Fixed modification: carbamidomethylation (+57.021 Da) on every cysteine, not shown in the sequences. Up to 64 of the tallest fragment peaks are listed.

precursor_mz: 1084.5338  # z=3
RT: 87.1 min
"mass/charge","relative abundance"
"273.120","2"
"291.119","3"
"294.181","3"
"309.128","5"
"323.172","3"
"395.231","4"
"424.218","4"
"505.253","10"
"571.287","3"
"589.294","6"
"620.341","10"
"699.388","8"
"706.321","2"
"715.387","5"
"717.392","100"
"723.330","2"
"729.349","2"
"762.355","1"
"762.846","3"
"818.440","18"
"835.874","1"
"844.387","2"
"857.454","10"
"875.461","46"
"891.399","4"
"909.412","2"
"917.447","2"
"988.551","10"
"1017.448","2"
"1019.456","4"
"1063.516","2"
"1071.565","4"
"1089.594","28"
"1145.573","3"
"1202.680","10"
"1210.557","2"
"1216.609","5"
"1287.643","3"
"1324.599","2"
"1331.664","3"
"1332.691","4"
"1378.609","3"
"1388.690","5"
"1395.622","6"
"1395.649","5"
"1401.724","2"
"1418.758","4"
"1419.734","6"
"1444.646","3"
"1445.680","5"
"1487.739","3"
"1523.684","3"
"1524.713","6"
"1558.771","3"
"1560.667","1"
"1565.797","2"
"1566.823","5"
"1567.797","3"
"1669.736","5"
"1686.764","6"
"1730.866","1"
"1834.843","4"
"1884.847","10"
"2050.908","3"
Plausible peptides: {"GNHPVPISNFM[+15.9949]NAQYFSEITLGTPPQTFK": "almost certain, 99%"}
Molecular formula: C148H219N37O44S | Mass error: +1.2 ppm | Intensity explained: 74% | Cleavages seen: 19 of 28 | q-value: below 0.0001 | Protein match: Peptidase A1 domain-containing protein (SMACR_03712, A0A8S8ZYK3) | Position in protein: 71-99 | Measured neutral mass: 3250.580 Da | Order taken from the database: G1-H3, P4-V5, P6-I7, S8-F10, S17-E18, P25-Q26, F28-K29
Ions assigned: y6 (717.39) | y8 (875.46) | y10 (1089.59) | y7 (818.44) | b5 (505.25) | y8-18 (857.45) | y11 (1202.68) | y9 (988.55) | y5 (620.34) | y6-18 (699.39) | b15 (1686.76) | b3 (309.13) | b7 (715.39) | b13 (1395.65) | b15-17 (1669.74) | y3 (395.23) | y13 (1418.76) | internal-TPPQ (424.22) | y10-18 (1071.57) | y2 (294.18) | b3-18 (291.12) | internal-PPQ (323.17) | b14 (1523.68) | b13-17 (1378.61) | internal-PPQTF (571.29) | y14 (1565.80) | y13-17 (1401.72) | b10 (1063.52) | b11 (1210.56) | b12 (1324.60) | internal-PISNFM[+15.9949] (706.32) | b14(2+) (762.36)

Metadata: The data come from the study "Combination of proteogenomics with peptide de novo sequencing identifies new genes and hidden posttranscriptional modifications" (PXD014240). The specimen is from Sordaria macrospora. Conditions of this sample: strain: R19027 (wild type); genotype: wild type; genome: PRJNA391581; material: mycelium; time: 7 days; medium: BMM liquid medium; method: trypsin digestion, pH 8. Proteolytic enzyme: trypsin.